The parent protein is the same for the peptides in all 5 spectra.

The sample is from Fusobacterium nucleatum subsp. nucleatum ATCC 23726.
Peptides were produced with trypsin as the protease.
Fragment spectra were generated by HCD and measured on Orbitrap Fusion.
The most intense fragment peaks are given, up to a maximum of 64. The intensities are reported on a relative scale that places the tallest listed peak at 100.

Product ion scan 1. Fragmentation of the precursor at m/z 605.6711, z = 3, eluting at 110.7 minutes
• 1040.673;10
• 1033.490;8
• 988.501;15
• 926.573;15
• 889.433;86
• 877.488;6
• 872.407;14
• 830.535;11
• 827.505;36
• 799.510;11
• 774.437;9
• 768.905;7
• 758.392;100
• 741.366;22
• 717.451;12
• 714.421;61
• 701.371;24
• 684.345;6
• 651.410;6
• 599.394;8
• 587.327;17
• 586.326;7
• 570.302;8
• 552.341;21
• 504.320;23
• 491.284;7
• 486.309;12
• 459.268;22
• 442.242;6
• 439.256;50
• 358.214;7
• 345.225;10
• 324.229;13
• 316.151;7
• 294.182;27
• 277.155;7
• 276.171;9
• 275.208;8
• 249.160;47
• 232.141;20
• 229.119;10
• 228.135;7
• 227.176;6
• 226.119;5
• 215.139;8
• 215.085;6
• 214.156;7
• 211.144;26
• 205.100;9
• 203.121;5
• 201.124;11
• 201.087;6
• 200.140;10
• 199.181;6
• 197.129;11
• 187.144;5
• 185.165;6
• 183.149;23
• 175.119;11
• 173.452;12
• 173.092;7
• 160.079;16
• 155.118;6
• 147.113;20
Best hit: KFPIIDIVMGNQNIGR (0.99)
Matched peaks: 758.392: y(7), 889.433: y(8), 714.421: b(6), 439.256: int. PIID, 827.505: b(7), 211.144: int. PI, 701.371: y(6), 183.149: int. PI-CO, 459.268: y(4), 741.366: y(7)-NH3, 552.341: int. PIIDI, 232.141: y(2), 587.327: y(5), 988.501: y(9), 926.573: b(8), 872.407: y(8)-NH3, 324.229: int. PII, 486.309: b(4), 799.510: a(7), 201.124: int. ID-CO, 175.119: y(1), 229.119: int. ID, 345.225: y(3), 200.140: int. NI-CO, 276.171: b(2), 599.394: b(5), 570.302: y(5)-NH3, 228.135: int. NI, 358.214: int. FPI, 651.410: int. PIIDIV, 227.176: int. II, 442.242: y(4)-NH3, 199.181: int. II-CO, 684.345: y(6)-NH3

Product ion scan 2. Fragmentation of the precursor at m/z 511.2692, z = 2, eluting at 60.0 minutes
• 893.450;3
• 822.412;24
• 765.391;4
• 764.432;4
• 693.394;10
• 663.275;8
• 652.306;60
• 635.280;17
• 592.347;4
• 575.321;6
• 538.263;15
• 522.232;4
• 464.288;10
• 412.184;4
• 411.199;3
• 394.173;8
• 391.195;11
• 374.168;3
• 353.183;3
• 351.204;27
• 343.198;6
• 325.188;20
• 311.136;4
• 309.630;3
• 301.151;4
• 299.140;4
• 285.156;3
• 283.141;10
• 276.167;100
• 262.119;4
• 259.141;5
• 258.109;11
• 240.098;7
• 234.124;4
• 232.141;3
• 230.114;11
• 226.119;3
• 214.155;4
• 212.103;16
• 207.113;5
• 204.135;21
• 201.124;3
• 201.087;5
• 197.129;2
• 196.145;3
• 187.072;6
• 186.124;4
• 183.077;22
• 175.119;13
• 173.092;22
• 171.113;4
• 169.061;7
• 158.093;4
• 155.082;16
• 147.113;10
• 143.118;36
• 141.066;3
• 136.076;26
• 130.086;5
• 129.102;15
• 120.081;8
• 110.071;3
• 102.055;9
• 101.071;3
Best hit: EGAATQIFGK (0.99)
Matched peaks: 351.204: y(3), 204.135: y(2), 325.188: int. TQI-H2O, 129.102: y(1)-H2O, 230.114: a(3), 258.109: b(3), 693.394: y(6), 464.288: y(4), 147.113: y(1), 283.141: int. ATQ-H2O, 102.055: a(1), 120.081: imm F, 240.098: b(3)-H2O, 169.061: b(2)-H2O, 187.072: b(2), 343.198: int. TQI, 575.321: y(5)-NH3, 130.086: y(1)-NH3, 592.347: y(5), 764.432: y(7), 412.184: b(5)-H2O, 301.151: int. ATQ, 311.136: b(4)-H2O, 186.124: y(2)-H2O, 101.071: imm Q

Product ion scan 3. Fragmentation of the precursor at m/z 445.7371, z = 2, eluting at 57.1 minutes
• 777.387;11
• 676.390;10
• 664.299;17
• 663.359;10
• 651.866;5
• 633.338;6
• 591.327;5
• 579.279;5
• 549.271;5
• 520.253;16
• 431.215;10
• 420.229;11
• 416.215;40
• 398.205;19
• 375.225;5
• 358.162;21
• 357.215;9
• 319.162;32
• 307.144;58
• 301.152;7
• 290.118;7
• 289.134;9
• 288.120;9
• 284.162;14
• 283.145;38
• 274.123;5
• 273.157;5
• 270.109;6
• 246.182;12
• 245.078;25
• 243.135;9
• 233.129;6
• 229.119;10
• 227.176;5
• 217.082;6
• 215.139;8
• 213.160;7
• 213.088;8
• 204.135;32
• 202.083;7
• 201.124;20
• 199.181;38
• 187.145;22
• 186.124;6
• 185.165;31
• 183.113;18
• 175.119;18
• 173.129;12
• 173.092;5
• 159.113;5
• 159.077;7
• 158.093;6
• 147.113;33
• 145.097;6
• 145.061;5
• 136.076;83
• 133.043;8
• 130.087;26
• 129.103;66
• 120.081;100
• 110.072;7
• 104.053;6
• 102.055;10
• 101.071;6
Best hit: LLDEIC[+57.0215]K (0.99)
Matched peaks: 129.103: y(1)-H2O, 307.144: y(2), 199.181: a(2), 147.113: y(1), 130.087: y(1)-NH3, 664.299: y(5), 777.387: y(6), 420.229: y(3), 102.055: imm E, 289.134: y(2)-H2O, 133.043: imm C(cam), 290.118: y(2)-NH3, 549.271: y(4), 227.176: b(2)

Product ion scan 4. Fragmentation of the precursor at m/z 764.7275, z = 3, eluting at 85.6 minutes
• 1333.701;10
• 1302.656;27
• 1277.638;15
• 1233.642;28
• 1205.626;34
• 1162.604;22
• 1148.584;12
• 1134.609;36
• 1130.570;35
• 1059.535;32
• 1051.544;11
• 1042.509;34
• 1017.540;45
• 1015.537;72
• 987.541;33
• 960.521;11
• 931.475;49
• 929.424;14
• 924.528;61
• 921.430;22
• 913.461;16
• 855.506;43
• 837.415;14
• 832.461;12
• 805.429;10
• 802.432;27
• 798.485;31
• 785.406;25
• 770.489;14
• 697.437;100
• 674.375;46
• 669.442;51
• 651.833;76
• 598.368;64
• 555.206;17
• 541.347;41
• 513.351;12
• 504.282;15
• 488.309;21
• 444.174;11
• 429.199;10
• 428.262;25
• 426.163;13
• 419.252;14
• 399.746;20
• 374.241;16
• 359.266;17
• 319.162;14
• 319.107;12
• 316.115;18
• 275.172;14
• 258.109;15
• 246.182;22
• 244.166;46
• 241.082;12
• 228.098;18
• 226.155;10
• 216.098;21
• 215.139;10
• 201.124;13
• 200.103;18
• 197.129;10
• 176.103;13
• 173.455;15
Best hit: RGTIIGVTGC[+57.0215]FAQEQGEELVK (0.99)
Matched peaks: 697.437: b(7), 1015.537: b(10), 598.368: b(6), 669.442: a(7), 931.475: y(8), 674.375: y(6), 855.506: b(9), 541.347: b(5), 1134.609: a(11), 1130.570: y(10), 1042.509: y(9)-NH3, 987.541: a(10), 1059.535: y(9), 798.485: b(8), 1233.642: b(12), 802.432: y(7), 428.262: b(4), 785.406: y(7)-NH3, 246.182: y(2), 1162.604: b(11), 488.309: y(4), 399.746: b(8)++, 200.103: int. AQ, 316.115: int. GEE, 359.266: y(3), 913.461: y(8)-H2O, 258.109: int. QE, 1277.638: y(11), 770.489: a(8), 419.252: b(9)-H2O++, 201.124: int. VT, 513.351: a(5), 319.107: int. TGC[+57.0215], 444.174: int. EQGE, 215.139: int. TI, 197.129: int. TI-H2O, 429.199: int. GEEL

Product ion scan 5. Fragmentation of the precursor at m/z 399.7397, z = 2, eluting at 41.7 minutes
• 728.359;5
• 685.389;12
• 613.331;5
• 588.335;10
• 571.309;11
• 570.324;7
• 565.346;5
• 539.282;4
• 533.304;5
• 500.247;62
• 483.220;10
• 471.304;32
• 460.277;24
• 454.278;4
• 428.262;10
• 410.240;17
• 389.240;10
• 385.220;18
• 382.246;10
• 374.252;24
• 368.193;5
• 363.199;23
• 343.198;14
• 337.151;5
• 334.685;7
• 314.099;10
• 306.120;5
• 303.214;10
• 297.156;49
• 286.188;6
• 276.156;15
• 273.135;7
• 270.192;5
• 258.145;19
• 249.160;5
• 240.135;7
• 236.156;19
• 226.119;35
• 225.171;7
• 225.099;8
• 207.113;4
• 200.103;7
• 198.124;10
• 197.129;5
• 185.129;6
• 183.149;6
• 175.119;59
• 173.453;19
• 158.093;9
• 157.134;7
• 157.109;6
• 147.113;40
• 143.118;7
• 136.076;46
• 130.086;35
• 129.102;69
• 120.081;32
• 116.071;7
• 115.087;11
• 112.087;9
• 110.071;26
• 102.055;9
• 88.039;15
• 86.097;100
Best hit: IPQAIEK (0.99)
Matched peaks: 86.097: imm L/I, 129.102: y(1)-H2O, 297.156: int. PQA, 147.113: y(1), 130.086: y(1)-NH3, 460.277: y(4), 258.145: y(2)-H2O, 410.240: b(4), 276.156: y(2), 343.198: y(6)++, 685.389: y(6), 571.309: y(5)-NH3, 588.335: y(5), 389.240: y(3), 382.246: a(4), 102.055: imm E, 334.685: y(6)-NH3++, 570.324: y(5)-H2O, 183.149: a(2), 539.282: int. PQAIE

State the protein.
tRNA-2-methylthio-N(6)-dimethylallyladenosine synthase (miaB, Q8RG43).

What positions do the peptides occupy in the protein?
EGAATQIFGK (51-60), RGTIIGVTGCFAQEQGEELVK (71-91), KFPIIDIVMGNQNIGR (92-107), IPQAIEK (108-114), LLDEICK (216-222).

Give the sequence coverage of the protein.
61 of 435 residues (14%).